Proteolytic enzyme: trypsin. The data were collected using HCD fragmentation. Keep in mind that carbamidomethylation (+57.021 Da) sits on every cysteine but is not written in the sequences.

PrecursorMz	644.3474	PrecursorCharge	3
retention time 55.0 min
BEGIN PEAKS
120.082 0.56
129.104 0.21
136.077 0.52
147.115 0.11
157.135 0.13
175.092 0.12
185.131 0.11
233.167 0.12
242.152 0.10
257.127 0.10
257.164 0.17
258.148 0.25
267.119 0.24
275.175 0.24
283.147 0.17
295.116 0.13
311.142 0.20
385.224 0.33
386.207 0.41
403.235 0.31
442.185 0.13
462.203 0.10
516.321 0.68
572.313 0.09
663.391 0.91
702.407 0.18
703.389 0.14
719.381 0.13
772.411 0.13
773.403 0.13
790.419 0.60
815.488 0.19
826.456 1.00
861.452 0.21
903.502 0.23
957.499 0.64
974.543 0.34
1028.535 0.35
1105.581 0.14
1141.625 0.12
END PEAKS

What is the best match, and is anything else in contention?
LSKDQFALAMYFIQQK
Chance of being right: 0.99

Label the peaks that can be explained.
y6 = 826.46, y5 = 663.39, y4 = 516.32, y7 = 957.50, b7 = 790.42, imm F = 120.08, imm Y = 136.08, y3-NH3 = 386.21, y8 = 1028.54, b9 = 974.54, y3-H2O = 385.22, y3 = 403.24, y2-NH3 = 258.15, internal-MY-CO = 267.12, y2 = 275.18, b8 = 903.50, y1-H2O = 129.10, internal-YF = 311.14, internal-YF-CO = 283.15, y2-H2O = 257.16, b10 = 1105.58, internal-MY = 295.12, b6 = 719.38, internal-MYF = 442.19, internal-AL-CO = 157.14, b7-H2O = 772.41, y9 = 1141.63, y1 = 147.12, internal-AL = 185.13, internal-QQ = 257.13, internal-IQ = 242.15, internal-DQFA = 462.20, b5 = 572.31

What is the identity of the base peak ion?
Assignment for m/z 826.456: y6, i.e. the last 6 residues (YFIQQK), charge 1+.

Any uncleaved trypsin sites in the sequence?
It contains 1, located after K3.